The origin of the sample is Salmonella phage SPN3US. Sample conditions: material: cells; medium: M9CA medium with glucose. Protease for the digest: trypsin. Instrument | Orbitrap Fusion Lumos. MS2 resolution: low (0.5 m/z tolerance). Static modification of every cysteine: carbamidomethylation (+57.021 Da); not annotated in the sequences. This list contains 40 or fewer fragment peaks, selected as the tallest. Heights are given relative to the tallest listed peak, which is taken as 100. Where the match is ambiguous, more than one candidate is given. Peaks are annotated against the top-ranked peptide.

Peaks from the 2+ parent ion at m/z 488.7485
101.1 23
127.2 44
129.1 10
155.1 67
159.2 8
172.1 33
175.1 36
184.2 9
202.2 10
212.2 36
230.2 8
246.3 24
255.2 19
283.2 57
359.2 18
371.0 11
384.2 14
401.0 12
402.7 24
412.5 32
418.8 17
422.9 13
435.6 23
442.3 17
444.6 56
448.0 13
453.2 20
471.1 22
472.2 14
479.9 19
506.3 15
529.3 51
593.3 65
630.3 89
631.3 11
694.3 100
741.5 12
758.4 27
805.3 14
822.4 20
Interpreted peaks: 175.1: y1, 246.3: y2, 359.2: y3, 506.3: y4, 593.3: y5, 694.3: y6, 822.4: y7, 155.1: b2, 283.2: b3, 384.2: b4, 471.1: b5, 453.2: b5-H2O, 127.2: a2, 255.2: a3, 479.9: p-H2O²⁺
Top hit: [Delta:H(2)C(2)]-AGQTSM[Oxidation]IAR
Confidence: 0.90
Precursor mass error: +1.7 ppm
Share of listed intensity explained: 49%
Backbone bonds with an ion: 7 of 8